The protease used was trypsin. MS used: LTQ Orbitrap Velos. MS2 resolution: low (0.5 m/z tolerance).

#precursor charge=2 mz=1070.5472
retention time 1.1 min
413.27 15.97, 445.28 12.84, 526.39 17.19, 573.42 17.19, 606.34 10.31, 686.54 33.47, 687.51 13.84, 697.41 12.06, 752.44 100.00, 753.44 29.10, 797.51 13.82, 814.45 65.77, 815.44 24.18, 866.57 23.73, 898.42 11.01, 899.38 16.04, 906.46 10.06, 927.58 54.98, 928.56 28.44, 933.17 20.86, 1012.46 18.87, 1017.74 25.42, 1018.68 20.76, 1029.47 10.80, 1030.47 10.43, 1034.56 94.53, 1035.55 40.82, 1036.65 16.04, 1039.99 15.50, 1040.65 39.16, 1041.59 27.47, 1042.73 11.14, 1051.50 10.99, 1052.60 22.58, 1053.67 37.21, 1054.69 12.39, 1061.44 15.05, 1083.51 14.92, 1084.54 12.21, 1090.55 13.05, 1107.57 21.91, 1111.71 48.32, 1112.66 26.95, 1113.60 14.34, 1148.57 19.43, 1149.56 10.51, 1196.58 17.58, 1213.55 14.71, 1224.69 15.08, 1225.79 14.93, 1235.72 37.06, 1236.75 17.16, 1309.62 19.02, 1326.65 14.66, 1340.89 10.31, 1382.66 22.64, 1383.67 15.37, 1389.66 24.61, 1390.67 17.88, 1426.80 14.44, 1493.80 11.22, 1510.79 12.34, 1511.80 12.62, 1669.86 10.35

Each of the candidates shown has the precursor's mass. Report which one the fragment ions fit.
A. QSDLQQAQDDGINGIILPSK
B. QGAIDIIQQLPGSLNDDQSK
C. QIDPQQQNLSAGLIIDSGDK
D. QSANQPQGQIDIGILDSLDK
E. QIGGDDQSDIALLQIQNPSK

E, peptide QIGGDDQSDIALLQIQNPSK. Matching the b and y ions to the spectrum gives 1 for A, 1 for B, 0 for C, 2 for D and 13 for E.

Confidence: almost certain
Fragment assignments:
ion	m/z
y7	814.45
y8	927.58
y10	1111.71
y9	1040.65
y6	686.54
y8 isotope	928.56
y9 isotope	1041.59
y10 isotope	1112.66
y7 isotope	815.44
b13-NH3	1309.62
b10-NH3	1012.46
b12-NH3	1196.58
y5	573.42
b9-NH3	899.38
y11	1224.69
precursor-H2O^2	1061.44
b11-NH3	1083.51
b12	1213.55
b13	1326.65
y13	1426.80
y6 isotope	687.51
y7-NH3	797.51
y4	445.28
b11-NH3 isotope	1084.54
b7-NH3	697.41
b9-H2O	898.42
b10	1029.47
y15	1669.86